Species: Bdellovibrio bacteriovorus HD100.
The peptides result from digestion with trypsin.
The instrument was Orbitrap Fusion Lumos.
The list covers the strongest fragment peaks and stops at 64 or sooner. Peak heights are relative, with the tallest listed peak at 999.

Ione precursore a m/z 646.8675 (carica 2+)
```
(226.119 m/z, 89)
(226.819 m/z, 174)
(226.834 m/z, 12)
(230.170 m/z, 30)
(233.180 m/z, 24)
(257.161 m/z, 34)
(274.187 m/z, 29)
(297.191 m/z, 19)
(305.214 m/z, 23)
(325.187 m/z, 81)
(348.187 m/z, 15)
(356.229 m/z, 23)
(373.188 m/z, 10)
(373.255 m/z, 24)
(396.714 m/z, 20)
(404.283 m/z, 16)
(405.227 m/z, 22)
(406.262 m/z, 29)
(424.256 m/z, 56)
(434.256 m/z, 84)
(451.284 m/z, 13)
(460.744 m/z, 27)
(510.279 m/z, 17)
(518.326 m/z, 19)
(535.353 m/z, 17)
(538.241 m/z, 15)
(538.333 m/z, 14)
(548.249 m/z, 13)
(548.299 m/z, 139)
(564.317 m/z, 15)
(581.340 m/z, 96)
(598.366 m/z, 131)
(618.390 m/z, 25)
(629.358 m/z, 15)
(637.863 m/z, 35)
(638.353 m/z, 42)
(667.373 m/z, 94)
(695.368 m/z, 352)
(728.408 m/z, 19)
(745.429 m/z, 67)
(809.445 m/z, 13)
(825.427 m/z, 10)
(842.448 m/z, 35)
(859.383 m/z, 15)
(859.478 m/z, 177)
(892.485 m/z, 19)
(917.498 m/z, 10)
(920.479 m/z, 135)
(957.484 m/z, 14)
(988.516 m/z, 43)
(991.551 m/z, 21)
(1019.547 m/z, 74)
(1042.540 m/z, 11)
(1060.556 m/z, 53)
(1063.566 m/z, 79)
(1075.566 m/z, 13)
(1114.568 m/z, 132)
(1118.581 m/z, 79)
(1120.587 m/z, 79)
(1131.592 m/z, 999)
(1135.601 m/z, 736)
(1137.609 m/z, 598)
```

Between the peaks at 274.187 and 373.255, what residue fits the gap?
The spacing comes out at 99.068. That corresponds to valine (V), residue mass 99.068.

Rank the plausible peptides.
* [TMTpro]-ENFPQVVR (prob. 99%)

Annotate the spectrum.
257.16 y2-NH3
274.19 y2
305.21 whole tag
325.19 int. PQV
356.23 y3-NH3
373.19 int. FPQ
373.26 y3
406.26 a1
424.26 int. PQVV
434.26 b1
548.30 b2
581.34 y5-NH3
598.37 y5
637.86 p-H2O 2+
638.35 p-NH3 2+
667.37 a3
695.37 b3
728.41 y6-NH3
745.43 y6
842.45 y7-NH3
859.48 y7
892.49 a5
920.48 b5
991.55 a6
1019.55 b6

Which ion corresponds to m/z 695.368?
m/z 695.368 is due to b3, that is, the first 3 residues (ENF), charge 1+.